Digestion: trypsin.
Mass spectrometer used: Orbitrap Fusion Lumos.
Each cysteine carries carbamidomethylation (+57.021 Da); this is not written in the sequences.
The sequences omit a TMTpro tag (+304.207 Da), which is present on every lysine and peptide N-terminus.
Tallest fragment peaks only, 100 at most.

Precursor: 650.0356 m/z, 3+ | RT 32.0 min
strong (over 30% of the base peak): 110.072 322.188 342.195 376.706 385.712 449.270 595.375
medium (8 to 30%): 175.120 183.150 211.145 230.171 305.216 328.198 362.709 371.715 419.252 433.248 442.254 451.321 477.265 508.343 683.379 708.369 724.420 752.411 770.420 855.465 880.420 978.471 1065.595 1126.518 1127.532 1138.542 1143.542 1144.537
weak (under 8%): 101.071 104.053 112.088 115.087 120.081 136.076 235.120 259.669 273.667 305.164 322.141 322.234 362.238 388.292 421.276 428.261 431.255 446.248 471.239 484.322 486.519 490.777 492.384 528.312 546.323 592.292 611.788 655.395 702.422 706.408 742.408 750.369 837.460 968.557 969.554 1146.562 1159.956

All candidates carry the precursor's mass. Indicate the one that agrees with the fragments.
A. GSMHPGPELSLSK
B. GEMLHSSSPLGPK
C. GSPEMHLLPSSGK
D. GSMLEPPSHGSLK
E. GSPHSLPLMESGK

Candidate E.

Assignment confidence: 99%
Fragment annotation: 376.706 b5-H2O++, 342.195 b4++, 449.270 b2, 385.712 b5++, 110.072 immonium H, 595.375 y3, 724.420 y4, 211.145 LP internal, 183.150 LP-CO internal, 433.248 b6-H2O++, 855.465 y5, 683.379 b4, 770.420 b5, 508.343 y2, 451.321 y1, 305.216 whole tag, 442.254 b6++, 752.411 b5-H2O, 362.709 y4++, 1065.595 y7, 431.255 b2-H2O, 421.276 a2, 837.460 y5-H2O, 969.554 y6 isotope, 528.312 b3-H2O, 968.557 y6, 235.120 PH internal, 490.777 b7++, 546.323 b3, 706.408 y4-H2O, 104.053 immonium M, 362.238 b1